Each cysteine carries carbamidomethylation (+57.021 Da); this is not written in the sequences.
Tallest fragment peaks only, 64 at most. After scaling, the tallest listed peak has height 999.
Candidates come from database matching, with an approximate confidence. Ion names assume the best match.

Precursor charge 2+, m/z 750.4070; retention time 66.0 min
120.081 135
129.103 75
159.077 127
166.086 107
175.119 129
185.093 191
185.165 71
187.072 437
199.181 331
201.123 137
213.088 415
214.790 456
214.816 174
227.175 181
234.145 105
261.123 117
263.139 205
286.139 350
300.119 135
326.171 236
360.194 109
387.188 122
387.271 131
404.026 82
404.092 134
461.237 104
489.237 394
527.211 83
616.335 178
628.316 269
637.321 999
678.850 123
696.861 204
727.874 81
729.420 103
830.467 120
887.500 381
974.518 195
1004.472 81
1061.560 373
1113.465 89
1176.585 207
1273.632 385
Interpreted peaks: {"175.119": "y1", "387.271": "y3", "616.335": "y5", "729.420": "y6", "830.467": "y7", "887.500": "y8", "974.518": "y9", "1061.560": "y10", "1176.585": "y11", "1273.632": "y12", "637.321": "y12++", "227.175": "b2", "628.316": "y12-H2O++", "199.181": "a2", "159.077": "int. GT", "185.093": "int. PD-CO", "213.088": "int. PD", "300.119": "int. PDS", "326.171": "int. LPD"}
Top candidate: LLPDSSGTINDVLR (99%)
Calculated monoisotopic mass: 1498.7991 Da
Mass error: +0.2 ppm
Explained intensity: 56%
Cleavages seen: 10 of 13
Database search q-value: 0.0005
Neutral mass: 1498.799 Da

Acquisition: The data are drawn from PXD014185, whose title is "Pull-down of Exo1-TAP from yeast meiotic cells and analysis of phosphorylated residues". Organism: Saccharomyces cerevisiae. The sample: strain: VBD2070; material: meiotic cells; genotype: ndt80 deletion, Exo1-TAP, inducible CDC5; treatment: CDC5 induction; time: 8 h 15 min in meiosis (1 h 15 min after CDC5 induction); medium: sporulation medium; extract: Exo1-TAP pull-down, excised gel band. Digestion: trypsin. The mass spectrometer used was Q Exactive HF-X, with HCD as the fragmentation method.